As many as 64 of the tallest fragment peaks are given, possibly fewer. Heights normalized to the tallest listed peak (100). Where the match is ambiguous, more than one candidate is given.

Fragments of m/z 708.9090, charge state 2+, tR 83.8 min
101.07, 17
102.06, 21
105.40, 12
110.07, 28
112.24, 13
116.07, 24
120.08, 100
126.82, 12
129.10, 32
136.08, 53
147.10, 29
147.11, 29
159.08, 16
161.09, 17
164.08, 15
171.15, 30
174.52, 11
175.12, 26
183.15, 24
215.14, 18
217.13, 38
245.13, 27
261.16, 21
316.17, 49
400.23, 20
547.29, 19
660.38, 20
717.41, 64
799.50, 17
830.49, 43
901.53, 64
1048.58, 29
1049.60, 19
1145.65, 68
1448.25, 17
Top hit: SALPFALGIFPQR - 0.99
PTMs: none; Elemental formula: C68H105N17O16; Error: +7.7 ppm; Bonds covered: 9 of 12; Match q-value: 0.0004; Species: Saccharomyces cerevisiae; Measured neutral mass: 1415.803 Da; Order not fixed by the main ion series: S1-A2, I9-F10, P11-Q12
Assigned peaks:
| m/z | ion |
|---|---|
| 101.07 | imm. Q |
| 120.08 | imm. F |
| 159.08 | b2 |
| 175.12 | y1 |
| 217.13 | internal PF-CO |
| 245.13 | internal PF |
| 261.16 | internal IF |
| 316.17 | internal PFA |
| 400.23 | y3 |
| 660.38 | y5 |
| 717.41 | y6 |
| 830.49 | y7 |
| 901.53 | y8 |
| 1048.58 | y9 |
| 1145.65 | y10 |

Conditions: Organism of origin: Saccharomyces cerevisiae. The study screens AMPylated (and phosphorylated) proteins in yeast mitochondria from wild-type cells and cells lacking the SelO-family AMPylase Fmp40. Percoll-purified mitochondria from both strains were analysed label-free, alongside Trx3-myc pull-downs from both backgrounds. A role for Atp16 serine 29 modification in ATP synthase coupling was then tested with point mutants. Conditions of this sample: material: mitochondria; genotype: fmp40 deletion; method: Orbitrap Exploris 480, DDA positive mode. enzyme=trypsin. Precursors were fragmented using HCD.